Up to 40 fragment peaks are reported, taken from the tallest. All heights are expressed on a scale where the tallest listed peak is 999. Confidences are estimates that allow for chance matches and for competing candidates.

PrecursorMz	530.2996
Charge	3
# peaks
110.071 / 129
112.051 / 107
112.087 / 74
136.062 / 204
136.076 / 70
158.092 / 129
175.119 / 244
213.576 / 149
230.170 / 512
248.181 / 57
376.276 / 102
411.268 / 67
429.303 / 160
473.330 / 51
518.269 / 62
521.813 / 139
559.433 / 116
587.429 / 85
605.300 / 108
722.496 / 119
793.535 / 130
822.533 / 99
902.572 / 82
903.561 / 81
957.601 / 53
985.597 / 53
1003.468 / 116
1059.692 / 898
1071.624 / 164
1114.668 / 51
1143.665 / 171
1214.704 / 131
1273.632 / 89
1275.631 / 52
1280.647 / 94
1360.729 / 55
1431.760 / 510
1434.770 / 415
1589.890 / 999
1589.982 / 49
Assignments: y1 175.119, y6 518.269, y7 605.300, b1 587.429, b3^2 411.268, b5 1071.624, y1-NH3 158.092, a1 559.433, a2 722.496, a3 793.535, imm. R-NH3 112.087, imm. Y 136.076, intact tag 230.170
Peptide call: [TMT6plex]-K[TMT6plex]YAYSAASGGR
Reliability: 0.99
Modifications: a TMT 6/10/11-plex tag on the N-terminus and a TMT 6/10/11-plex tag on K1
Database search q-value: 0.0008
Species: Homo sapiens
Order taken from the database: Y2-A3, A6-G10

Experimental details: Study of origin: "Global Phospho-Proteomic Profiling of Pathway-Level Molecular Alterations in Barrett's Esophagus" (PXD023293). Species sampled: Homo sapiens. Experimental condition: material: esophageal biopsy; multiplexed: Barrett's esophagus, paired adjacent normal and non-Barrett's control biopsies. Protein digestion was performed with trypsin. MS instrument: Q Exactive HF-X. Fragments with a clear isotope pattern were recalculated as singly charged ions.